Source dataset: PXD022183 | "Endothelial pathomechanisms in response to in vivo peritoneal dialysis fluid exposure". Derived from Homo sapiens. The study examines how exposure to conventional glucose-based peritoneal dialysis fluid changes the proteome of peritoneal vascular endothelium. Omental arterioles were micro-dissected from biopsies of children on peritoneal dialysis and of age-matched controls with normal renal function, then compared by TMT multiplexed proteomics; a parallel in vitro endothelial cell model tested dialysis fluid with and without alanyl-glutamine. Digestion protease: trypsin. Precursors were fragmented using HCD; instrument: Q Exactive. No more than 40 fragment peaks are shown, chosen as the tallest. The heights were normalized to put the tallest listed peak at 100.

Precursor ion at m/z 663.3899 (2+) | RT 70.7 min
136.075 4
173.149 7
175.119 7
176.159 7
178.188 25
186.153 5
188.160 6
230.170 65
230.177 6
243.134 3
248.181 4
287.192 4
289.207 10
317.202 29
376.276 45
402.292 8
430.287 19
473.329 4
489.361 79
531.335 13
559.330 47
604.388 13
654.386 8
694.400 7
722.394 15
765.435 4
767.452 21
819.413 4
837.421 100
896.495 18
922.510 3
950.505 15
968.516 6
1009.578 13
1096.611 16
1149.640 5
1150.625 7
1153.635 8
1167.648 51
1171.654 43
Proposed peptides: {"(tmt)-SLEYDIK(tmt)": "very high, 99%"}
Mods: a TMT 6/10/11-plex tag on the N-terminus and a TMT 6/10/11-plex tag on K7 | Chemical formula: C55[13C]8H102N10[15N]2O18 | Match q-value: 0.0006 | Residues the ladder does not order: none
Peak annotations: 376.276 y1, 489.361 y2, 604.388 y3, 767.452 y4, 896.495 y5, 1009.578 y6, 317.202 b1, 430.287 b2, 559.330 b3, 722.394 b4, 837.421 b5, 950.505 b6, 819.413 b5-H2O, 289.207 a1, 402.292 a2, 531.335 a3, 694.400 a4, 922.510 a6, 654.386 p-H2O++, 243.134 internal LE, 136.075 Imm-Y, 230.170 whole tag